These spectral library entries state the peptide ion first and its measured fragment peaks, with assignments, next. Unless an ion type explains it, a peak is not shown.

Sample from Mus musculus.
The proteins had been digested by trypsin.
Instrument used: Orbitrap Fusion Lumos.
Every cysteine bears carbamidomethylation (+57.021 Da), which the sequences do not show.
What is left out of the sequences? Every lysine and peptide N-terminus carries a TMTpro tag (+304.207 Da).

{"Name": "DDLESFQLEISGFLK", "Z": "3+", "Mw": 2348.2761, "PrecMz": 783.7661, "mz": [120.081,201.123,207.113,214.155,215.139,225.123,235.107,242.150,243.134,276.134,292.129,305.214,353.182,363.166,371.192,420.241,451.320,535.268,564.404,648.353,711.472,749.401,768.494,777.395,836.432,846.416,855.525,864.427,968.609,983.499,993.484,1011.495,1097.652,1111.557,1121.543,1139.553,1252.638], "int": [73,5,12,3,8,6,11,6,12,16,4,16,3,8,6,6,95,28,49,37,15,7,33,71,4,100,39,84,12,9,43,33,4,6,9,47,20], "ann": ["imm. F","int(IS)","int(SF-28)","int(QL-28)","int(LE-28)","int(LE-18)","int(SF)","int(QL)","int(LE)","int(FQ)","int(SGF)","intact tag","int(QLE-18)","int(SFQ)","int(QLE)","b1","y1","b2","y2","b3","y3","a4","y4","b4","a5","b5-18","y5","b5","y6","a6","b6-18","b6","y7","a7","b7-18","b7","b8"]}
Probability: 0.99

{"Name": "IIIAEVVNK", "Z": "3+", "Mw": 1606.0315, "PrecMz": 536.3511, "mz": [157.133,171.149,173.092,185.128,199.144,201.087,201.123,214.119,229.118,305.214,314.171,390.304,418.299,451.320,503.388,531.383,548.336,565.363,616.471,644.467,647.405,664.431,687.508,715.504,763.499,816.551,844.546,892.541,915.619,943.614], "int": [1,5,2,2,1,13,4,2,2,20,2,10,44,39,3,76,12,79,3,84,5,33,2,71,4,9,100,1,1,12], "ann": ["int(IA-28)","int(VV-28)","int(AE-28)","int(IA)","int(VV)","int(AE)","int(EV-28)","int(VN)","int(EV)","intact tag","int(IAE)","a1","b1","y1","a2","b2","y2-17","y2","a3","b3","y3-17","y3","a4","b4","y4","a5","b5","y5","a6","b6"]}
Probability: 0.99

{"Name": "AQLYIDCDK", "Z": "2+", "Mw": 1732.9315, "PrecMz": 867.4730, "mz": [136.075,305.214,348.256,376.251,451.319,476.313,504.309,566.348,589.399,617.393,726.377,752.461,780.456,841.402,893.540,954.487,1008.566,1117.545,1230.630,1283.622], "int": [13,46,33,80,67,20,100,16,23,68,32,35,62,25,26,26,21,13,11,14], "ann": ["imm. Y","intact tag","a1","b1","y1","a2","b2","y2","a3","b3","y3","a4","b4","y4","b5","y5","b6","y6","y7","b8"]}
Probability: 0.99

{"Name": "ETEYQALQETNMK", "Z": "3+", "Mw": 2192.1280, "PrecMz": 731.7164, "mz": [136.075,305.214,434.256,451.319,535.304,582.359,636.352,664.346,696.403,797.450,799.417,827.409,926.491,927.473,955.467,998.509,1026.504,1139.585], "int": [51,40,19,100,9,19,5,97,15,11,10,41,4,7,35,5,32,5], "ann": ["imm. Y","intact tag","b1","y1","b2","y2","a3","b3","y3","y4","a4","b4","y5","a5","b5","a6","b6","b7"]}
Probability: 0.99